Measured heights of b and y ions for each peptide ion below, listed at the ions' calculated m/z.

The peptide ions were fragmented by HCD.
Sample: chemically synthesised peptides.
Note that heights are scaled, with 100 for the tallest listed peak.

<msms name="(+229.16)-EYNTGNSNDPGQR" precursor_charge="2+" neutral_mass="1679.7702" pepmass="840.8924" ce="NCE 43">
<productMz>175.1190 303.1775 359.2128 457.2518 522.2761 636.3190 737.3668 794.3882 908.4312 1109.5061 1224.5331</productMz>
<int>11 1 14 100 6 7 2 2 2 1 3</int>
<assignment>"y1" "y2" "b1" "y4" "b2" "b3" "b4" "b5" "b6" "b8" "b9"</assignment>
</msms>

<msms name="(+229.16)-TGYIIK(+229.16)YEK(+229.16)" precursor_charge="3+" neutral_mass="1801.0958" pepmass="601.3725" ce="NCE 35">
<productMz>331.2179 376.2757 388.2393 505.3183 513.3234 551.3027 567.8680 569.8654 626.4075 649.3997 664.3867 668.3817 707.9391 713.9210 736.4499 777.4708 1025.6395 1138.7236</productMz>
<int>49 76 25 38 49 47 80 59 31 17 44 81 20 47 100 30 11 12</int>
<assignment>"b1" "y1" "b2" "y2" "y4^2+" "b3" "b6^2+" "y5^2+" "y6^2+" "b7^2+" "b4" "y3" "y7^2+" "b8^2+" "y8^2+" "b5" "y4" "y5"</assignment>
</msms>

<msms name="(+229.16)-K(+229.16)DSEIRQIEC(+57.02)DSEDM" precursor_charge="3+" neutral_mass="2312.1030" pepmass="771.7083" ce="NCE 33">
<productMz>150.0583 265.0853 294.2177 351.7312 394.1279 395.2472 459.7685 516.3105 587.4281 594.3611 658.3903 702.4550 714.9324 779.4537 859.4690 916.9825 918.5297 960.4985 1025.0198 1082.5332 1395.5879</productMz>
<int>66 69 6 100 3 6 29 11 11 23 14 23 17 43 9 94 9 29 46 54 3</int>
<assignment>"y1" "y2" "b1^2+" "b2^2+" "y3" "b3^2+" "b4^2+" "b5^2+" "b1" "b6^2+" "b7^2+" "b2" "b8^2+" "b9^2+" "b10^2+" "b11^2+" "b4" "b12^2+" "b13^2+" "b14^2+" "y11"</assignment>
</msms>

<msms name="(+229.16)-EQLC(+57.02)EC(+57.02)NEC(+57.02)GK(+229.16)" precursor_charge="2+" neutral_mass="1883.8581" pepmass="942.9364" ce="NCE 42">
<productMz>359.2128 376.2757 433.2972 487.2714 593.3278 600.3555 722.3704 760.3861 836.4134 889.4287 996.4440 1049.4594 1125.4866 1163.5023 1285.5172 1292.5448 1398.6013 1509.5969</productMz>
<int>97 19 36 100 31 31 13 17 9 14 11 5 6 5 6 4 3 1</int>
<assignment>"b1" "y1" "y2" "b2" "y3" "b3" "y4" "b4" "y5" "b5" "y6" "b6" "y7" "b7" "y8" "b8" "y9" "b10"</assignment>
</msms>

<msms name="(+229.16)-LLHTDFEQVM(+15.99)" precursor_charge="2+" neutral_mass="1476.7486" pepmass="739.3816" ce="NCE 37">
<productMz>166.0532 265.1216 343.2543 405.2396 456.3383 478.7738 543.2951 593.3973 607.3243 694.4449 809.4719 956.5403 1085.5829 1213.6415</productMz>
<int>38 19 21 100 42 27 59 31 26 10 44 11 21 8</int>
<assignment>"y1" "y2" "b1" "b5^2+" "b2" "b6^2+" "b7^2+" "b3" "b8^2+" "b4" "b5" "b6" "b7" "b8"</assignment>
</msms>

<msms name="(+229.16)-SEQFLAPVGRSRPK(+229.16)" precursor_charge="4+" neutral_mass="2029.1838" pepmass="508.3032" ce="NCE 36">
<productMz>317.2022 358.7345 375.9066 399.5857 437.2804 446.2448 465.2957 473.3285 486.3032 514.8300 519.9615 528.9894 563.3563 572.0035 574.3034 598.8749 655.4169 716.4617 721.3718 728.9511 792.9804 834.4559 857.5017 905.4930</productMz>
<int>3 1 29 15 5 17 4 17 4 5 7 4 100 3 80 59 20 2 84 7 2 20 1 11</int>
<assignment>"b1" "y4^2+" "y8^3+" "y9^3+" "y10^3+" "b2" "y6^2+" "y2" "y11^3+" "y7^2+" "b12^3+" "y12^3+" "y8^2+" "y13^3+" "b3" "y9^2+" "y10^2+" "y4" "b4" "y11^2+" "y12^2+" "b5" "y13^2+" "b6"</assignment>
</msms>

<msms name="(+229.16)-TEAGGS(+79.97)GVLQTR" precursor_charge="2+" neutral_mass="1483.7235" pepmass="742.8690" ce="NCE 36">
<productMz>175.1190 276.1666 331.2179 404.2252 460.2605 517.3093 531.2976 588.3190 645.3405 673.3992</productMz>
<int>100 15 29 13 41 15 17 11 6 30</int>
<assignment>"y1" "y2" "b1" "y3" "b2" "y4" "b3" "b4" "b5" "y6"</assignment>
</msms>

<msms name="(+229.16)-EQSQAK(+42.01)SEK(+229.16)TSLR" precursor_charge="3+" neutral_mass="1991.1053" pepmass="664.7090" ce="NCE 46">
<productMz>175.1190 288.2030 359.2128 375.2350 417.2740 476.2827 481.7953 487.2714 525.3113 574.3034 610.3640 645.8826 702.3620 709.9119 753.4279 758.9222 773.3991 809.4460 817.4572 833.5406 909.5041 943.5046 962.5832 1030.5366 1049.6152 1159.5792 1219.7208 1290.7579 1505.8485</productMz>
<int>100 14 67 15 7 15 2 45 4 31 2 2 38 3 3 2 26 4 4 6 5 10 3 5 10 6 4 6 2</int>
<assignment>"y1" "y2" "b1" "y3" "y5^2+" "y4" "y6^2+" "b2" "y7^2+" "b3" "y8^2+" "y9^2+" "b4" "y10^2+" "y11^2+" "b9^2+" "b5" "b10^2+" "y12^2+" "y5" "b12^2+" "b6" "y6" "b7" "y7" "b8" "y8" "y9" "y11"</assignment>
</msms>

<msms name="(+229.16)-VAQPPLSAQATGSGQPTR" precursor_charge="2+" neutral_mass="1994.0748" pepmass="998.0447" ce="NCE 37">
<productMz>175.1190 329.2386 373.2194 400.2757 501.2780 528.3343 558.2994 625.3871 645.3315 685.8548 702.3529 734.3812 803.4006 835.5239 874.4377 922.5559 993.5930 1002.4963 1073.5334 1121.6516 1160.5654 1192.6887 1273.6495 1370.7023 1467.7550 1595.8136 1622.8700 1666.8507</productMz>
<int>8 59 10 81 1 100 4 4 3 3 7 24 7 3 9 3 2 6 7 2 11 1 4 19 62 5 1 11</int>
<assignment>"y1" "b1" "y3" "b2" "y4" "b3" "y5" "b4" "y6" "y14^2+" "y7" "y15^2+" "y8" "b6" "y9" "b7" "b8" "y10" "y11" "b9" "y12" "b10" "y13" "y14" "y15" "y16" "b15" "y17"</assignment>
</msms>

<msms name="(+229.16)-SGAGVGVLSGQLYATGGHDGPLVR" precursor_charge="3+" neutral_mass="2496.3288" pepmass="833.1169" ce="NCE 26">
<productMz>175.1190 454.2408 504.7647 540.2833 541.3456 601.3507 621.8149 656.3726 658.3721 678.3569 742.3862 757.4406 793.4315 814.4130 850.4530 870.5247 907.4744 921.4890 957.5566 979.0025 1007.5132 1008.5221 1014.5781 1079.5592 1142.6367 1162.1158 1242.6226 1255.7208 1355.7067</productMz>
<int>50 17 33 33 83 33 50 17 33 33 17 100 17 33 33 67 83 17 33 67 17 83 17 83 50 17 83 33 33</int>
<assignment>"y1" "y9^2+" "y10^2+" "y11^2+" "y5" "b5" "y12^2+" "y6" "b6" "y13^2+" "y14^2+" "b7" "y7" "y16^2+" "y8" "b8" "y9" "b18^2+" "b9" "b19^2+" "b20^2+" "y10" "b10" "y11" "b11" "b23^2+" "y12" "b12" "y13"</assignment>
</msms>

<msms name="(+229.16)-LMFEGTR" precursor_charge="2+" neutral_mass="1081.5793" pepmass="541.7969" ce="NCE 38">
<productMz>175.1190 276.1666 333.1881 343.2543 462.2307 474.2948 609.2991 621.3632 740.3396 750.4058 807.4272 908.4749</productMz>
<int>86 5 100 63 7 69 18 53 44 60 38 25</int>
<assignment>"y1" "y2" "y3" "b1" "y4" "b2" "y5" "b3" "y6" "b4" "b5" "b6"</assignment>
</msms>